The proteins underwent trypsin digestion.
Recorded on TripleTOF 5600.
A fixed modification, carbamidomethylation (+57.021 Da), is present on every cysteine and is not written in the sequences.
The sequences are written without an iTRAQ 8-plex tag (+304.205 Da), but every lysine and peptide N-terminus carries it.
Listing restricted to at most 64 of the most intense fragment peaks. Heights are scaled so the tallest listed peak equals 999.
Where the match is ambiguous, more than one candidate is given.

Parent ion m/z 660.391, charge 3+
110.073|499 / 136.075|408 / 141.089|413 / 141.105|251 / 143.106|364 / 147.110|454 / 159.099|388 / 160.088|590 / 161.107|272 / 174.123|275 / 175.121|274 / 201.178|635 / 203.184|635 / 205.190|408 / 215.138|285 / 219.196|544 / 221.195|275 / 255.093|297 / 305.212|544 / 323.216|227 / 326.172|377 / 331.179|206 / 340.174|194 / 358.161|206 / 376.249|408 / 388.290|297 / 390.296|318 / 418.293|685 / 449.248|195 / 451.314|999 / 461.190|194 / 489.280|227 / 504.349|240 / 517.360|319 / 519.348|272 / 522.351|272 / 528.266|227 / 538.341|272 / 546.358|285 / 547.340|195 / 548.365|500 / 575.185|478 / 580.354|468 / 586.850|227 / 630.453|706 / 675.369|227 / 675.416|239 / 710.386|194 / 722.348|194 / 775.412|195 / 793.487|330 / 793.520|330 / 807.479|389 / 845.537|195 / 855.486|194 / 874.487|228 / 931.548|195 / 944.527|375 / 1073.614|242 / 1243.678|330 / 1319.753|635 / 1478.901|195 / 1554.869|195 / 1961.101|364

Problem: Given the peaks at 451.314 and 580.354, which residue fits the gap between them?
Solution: Between the peaks lies a gap of 129.040, matching glutamate (E), for which the residue mass is 129.043.

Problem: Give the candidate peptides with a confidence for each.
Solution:
1. LVLYLEHNLEK | high, 99%

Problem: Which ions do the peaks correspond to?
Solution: 110.073 -> immonium H; 136.075 -> immonium Y; 305.212 -> whole tag; 390.296 -> a1; 418.293 -> b1; 451.314 -> y1; 517.360 -> b2; 580.354 -> y2; 586.850 -> b7++; 630.453 -> b3; 675.369 -> y8++; 675.416 -> y3-H2O; 793.520 -> b4; 807.479 -> y4; 944.527 -> y5